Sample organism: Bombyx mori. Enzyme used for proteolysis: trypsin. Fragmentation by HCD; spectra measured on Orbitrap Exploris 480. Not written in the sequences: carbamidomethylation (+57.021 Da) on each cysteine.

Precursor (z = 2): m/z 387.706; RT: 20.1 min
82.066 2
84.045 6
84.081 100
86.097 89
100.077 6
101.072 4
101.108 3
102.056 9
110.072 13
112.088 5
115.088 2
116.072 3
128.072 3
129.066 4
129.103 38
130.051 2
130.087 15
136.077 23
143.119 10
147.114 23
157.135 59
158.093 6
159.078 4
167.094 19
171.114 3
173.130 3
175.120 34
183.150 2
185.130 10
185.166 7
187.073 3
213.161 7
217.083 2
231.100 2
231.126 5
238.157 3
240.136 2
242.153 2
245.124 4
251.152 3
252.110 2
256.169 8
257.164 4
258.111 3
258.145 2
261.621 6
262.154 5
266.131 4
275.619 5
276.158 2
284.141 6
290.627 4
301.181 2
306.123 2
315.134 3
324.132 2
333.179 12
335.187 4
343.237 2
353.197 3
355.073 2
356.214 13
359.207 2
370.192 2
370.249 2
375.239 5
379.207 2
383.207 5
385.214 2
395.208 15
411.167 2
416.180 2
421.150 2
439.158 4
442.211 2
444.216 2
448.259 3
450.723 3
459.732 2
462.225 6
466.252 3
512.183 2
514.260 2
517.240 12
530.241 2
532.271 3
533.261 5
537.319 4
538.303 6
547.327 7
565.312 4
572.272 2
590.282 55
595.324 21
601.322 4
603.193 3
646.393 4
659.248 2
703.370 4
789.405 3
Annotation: 147.114 y1 +K; 276.158 y2 +E; 333.179 y3 +G; 462.225 y4 +E; 533.261 y5 +A; 590.282 y6 +G; 703.370 y7 +L; 185.130 b2 +AL; 242.153 b3 +G; 129.103 y1-18; 130.087 y1-17; 258.145 y2-18; 444.216 y4-18; 572.272 y6-18; 157.135 a2; 258.111 internal-GAE; 315.134 internal-GAEG; 84.045 immonium E-18; 84.081 immonium K-17; 86.097 immonium L/I; 101.108 immonium K; 102.056 immonium E
Leading candidate: ALGAEGEK
Match confidence: very high, 99%
Runners-up: none in contention
Molecular formula: C32H55N9O13
Calculated monoisotopic mass: 773.3919 Da
From protein: transketolase (692848, Q2F645)
Location: 261-268
Species: Bombyx mori
Neutral mass: 773.397 Da
Residues the ladder does not order: none